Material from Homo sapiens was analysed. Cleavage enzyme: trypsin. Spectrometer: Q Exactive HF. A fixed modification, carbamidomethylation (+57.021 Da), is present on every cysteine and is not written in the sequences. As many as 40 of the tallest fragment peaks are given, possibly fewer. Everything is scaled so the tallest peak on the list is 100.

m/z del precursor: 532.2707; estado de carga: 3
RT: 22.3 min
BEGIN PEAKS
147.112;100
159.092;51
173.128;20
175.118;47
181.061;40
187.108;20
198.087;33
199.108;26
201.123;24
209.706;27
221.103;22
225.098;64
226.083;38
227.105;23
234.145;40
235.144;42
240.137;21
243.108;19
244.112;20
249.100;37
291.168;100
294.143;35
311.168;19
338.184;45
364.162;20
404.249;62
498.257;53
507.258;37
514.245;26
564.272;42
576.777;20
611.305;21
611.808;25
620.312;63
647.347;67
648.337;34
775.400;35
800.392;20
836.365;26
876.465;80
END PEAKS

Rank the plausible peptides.
QNLPEHTQGWLGSK (0.99)

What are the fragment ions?
147.112	y1
159.092	Imm-W
225.098	b2-18
226.083	b2-17
234.145	y2
243.108	b2
291.168	y3
338.184	b3-18
364.162	int PEH
404.249	y4
498.257	y9-18^2
507.258	y9^2
564.272	b5-18
611.305	y11-18^2
611.808	y11-17^2
620.312	y11^2
647.347	y6
775.400	y7
876.465	y8

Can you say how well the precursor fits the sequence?
We calculate m/z 532.2706, so the error is +0.2 ppm.

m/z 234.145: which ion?
The peak at m/z 234.145 is the ion y2, which here means the last 2 residues (SK), charge 1+.

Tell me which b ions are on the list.
b2.